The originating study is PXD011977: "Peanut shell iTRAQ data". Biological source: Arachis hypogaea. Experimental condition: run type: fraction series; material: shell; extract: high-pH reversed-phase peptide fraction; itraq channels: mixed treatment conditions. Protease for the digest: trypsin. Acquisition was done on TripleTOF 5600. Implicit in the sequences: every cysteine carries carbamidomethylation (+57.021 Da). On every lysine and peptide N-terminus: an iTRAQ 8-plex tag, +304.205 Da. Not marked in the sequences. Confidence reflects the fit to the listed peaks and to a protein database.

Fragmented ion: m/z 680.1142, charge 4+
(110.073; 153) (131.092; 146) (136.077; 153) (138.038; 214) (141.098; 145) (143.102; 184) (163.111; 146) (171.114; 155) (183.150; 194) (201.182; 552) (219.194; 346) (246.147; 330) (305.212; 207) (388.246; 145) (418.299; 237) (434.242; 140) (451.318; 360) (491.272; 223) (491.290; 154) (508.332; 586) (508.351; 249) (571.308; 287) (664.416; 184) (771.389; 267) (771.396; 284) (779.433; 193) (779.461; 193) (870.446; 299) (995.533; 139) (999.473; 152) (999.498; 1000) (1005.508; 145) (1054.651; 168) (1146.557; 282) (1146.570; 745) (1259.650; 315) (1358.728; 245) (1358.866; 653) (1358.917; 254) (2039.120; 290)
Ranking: {"EHAEVEFIVGPIPTDDGVGK": "very high, 99%"}
Modifications: only the fixed ones
Molecular formula: C108[13C]14H193N29[15N]2O38
Intensity explained: 43%
Backbone bonds with an ion: 11 of 19
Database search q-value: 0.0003
Residues whose order the peaks leave open: E1-H2, A3-E4, G10-P13, T14-D15, D16-V18
Assigned peaks:
y1: 451.318
y2: 508.332
y5: 779.461
y7: 995.533
b2: 571.308
b4: 771.396
b5: 870.446
b6: 999.498
b7: 1146.570
b8: 1259.650
b9: 1358.728
imm. H: 110.073
whole tag: 305.212